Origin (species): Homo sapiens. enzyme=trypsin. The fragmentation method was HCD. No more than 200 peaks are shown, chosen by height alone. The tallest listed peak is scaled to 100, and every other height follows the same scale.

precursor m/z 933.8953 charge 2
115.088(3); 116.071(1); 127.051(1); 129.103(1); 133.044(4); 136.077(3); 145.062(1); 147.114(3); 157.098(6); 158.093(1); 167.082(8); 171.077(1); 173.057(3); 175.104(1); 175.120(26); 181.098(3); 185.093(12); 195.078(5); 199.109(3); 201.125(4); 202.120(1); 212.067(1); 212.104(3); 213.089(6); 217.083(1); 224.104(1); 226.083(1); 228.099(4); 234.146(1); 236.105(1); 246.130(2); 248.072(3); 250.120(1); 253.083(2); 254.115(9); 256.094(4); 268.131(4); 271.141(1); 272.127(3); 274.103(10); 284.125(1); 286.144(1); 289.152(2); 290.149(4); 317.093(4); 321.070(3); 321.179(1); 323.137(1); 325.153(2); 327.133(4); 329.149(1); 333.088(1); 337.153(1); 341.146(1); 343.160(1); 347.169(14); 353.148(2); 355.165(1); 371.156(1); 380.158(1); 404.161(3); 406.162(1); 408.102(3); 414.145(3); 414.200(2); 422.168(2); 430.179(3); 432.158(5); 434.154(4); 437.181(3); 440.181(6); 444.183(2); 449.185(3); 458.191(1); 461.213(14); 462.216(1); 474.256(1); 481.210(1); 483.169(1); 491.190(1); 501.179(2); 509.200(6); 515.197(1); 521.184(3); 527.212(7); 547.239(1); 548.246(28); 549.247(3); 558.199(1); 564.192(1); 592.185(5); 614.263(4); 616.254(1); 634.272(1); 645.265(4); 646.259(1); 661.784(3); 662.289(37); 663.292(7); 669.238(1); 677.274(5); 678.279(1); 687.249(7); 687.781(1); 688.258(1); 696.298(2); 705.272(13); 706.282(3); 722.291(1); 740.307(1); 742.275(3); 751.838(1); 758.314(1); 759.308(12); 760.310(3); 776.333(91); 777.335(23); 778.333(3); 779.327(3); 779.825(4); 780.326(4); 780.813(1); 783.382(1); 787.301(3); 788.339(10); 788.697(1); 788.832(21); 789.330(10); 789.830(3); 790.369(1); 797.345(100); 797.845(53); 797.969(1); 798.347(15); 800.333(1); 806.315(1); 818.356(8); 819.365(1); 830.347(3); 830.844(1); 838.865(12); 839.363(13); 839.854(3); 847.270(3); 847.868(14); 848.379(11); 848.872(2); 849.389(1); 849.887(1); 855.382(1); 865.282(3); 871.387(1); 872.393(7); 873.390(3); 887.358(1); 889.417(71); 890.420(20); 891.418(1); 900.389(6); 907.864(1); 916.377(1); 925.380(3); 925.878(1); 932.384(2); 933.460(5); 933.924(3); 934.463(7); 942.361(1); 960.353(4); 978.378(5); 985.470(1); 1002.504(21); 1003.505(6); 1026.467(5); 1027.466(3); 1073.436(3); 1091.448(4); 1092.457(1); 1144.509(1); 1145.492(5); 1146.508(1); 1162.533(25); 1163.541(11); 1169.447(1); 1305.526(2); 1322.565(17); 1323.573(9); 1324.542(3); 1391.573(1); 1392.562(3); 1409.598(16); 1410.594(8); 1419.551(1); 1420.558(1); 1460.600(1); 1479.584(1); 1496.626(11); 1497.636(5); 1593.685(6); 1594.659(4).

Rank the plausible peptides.
GDTPSSC(+57.02)C(+57.02)IINNSNGN(+0.98)R (confident, 99%)

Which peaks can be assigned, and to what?
133.044 imm. C(cam), 145.062 a2, 157.098 int. PS-28, 158.093 y1-17, 167.082 int. PS-18, 173.057 b2, 175.120 y1, 181.098 int. TP-18, 185.093 int. PS, 199.109 int. TP, 217.083 int. DT, 248.072 int. SC(+57.02), 254.115 int. PSS-18, 256.094 b3-18, 268.131 int. TPS-18, 272.127 int. PSS, 274.103 b3, 286.144 int. TPS, 290.149 y2, 321.070 int. C(+57.02)C(+57.02), 343.160 a4, 347.169 y3, 353.148 b4-18, 371.156 b4, 408.102 int. SC(+57.02)C(+57.02), 432.158 int. PSSC(+57.02), 434.154 int. C(+57.02)C(+57.02)I, 440.181 b5-18, 444.183 y4-17, 458.191 b5, 461.213 y4, 462.216 y4 13C, 521.184 int. SC(+57.02)C(+57.02)I, 527.212 b6-18, 547.239 int. C(+57.02)C(+57.02)II, 548.246 y5, 549.247 y5 13C, 592.185 int. PSSC(+57.02)C(+57.02), 645.265 y6-17, 661.784 y11^2+, 662.289 y6, 663.292 y6 13C, 687.249 b7-18, 688.258 b7-18 13C, 696.298 y12-18^2+, 705.272 int. PSSC(+57.02)C(+57.02)I, 706.282 int. PSSC(+57.02)C(+57.02)I 13C, 740.307 y13-17^2+, 759.308 y7-17, 760.310 y7-17 13C, 776.333 y7, 777.335 y7 13C, 778.333 y7 13C2, 788.339 y14-18^2+, 788.832 y14-17^2+, 789.330 y14-17^2+ 13C, 789.830 y14-17^2+ 13C2, 797.345 y14^2+, 797.845 y14^2+ 13C, 798.347 y14^2+ 13C2, 838.865 y15-18^2+, 839.363 y15-18^2+ 13C, 847.270 b8-18, 847.868 y15^2+, 865.282 b8, 872.393 y8-17, 873.390 y8-17 13C, 889.417 y8, 890.420 y8 13C, 891.418 y8 13C2, 925.380 prec-17^2+, 925.878 prec-17^2+ 13C, 960.353 b9-18, 978.378 b9, 985.470 y9-17, 1002.504 y9, 1003.505 y9 13C, 1073.436 b10-18, 1091.448 b10, 1092.457 b10 13C, 1162.533 y10, 1163.541 y10 13C, 1322.565 y11, 1323.573 y11 13C, 1392.562 y12-17, 1409.598 y12, 1410.594 y12 13C, 1496.626 y13, 1497.636 y13 13C, 1593.685 y14

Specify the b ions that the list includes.
b2, b3, b4, b5, b8, b9 and b10.

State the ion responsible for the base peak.
m/z 797.345: y14^2+, the last 14 residues (PSSCCIINNSNGNR), charge 2+.

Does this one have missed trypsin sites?
No site was missed.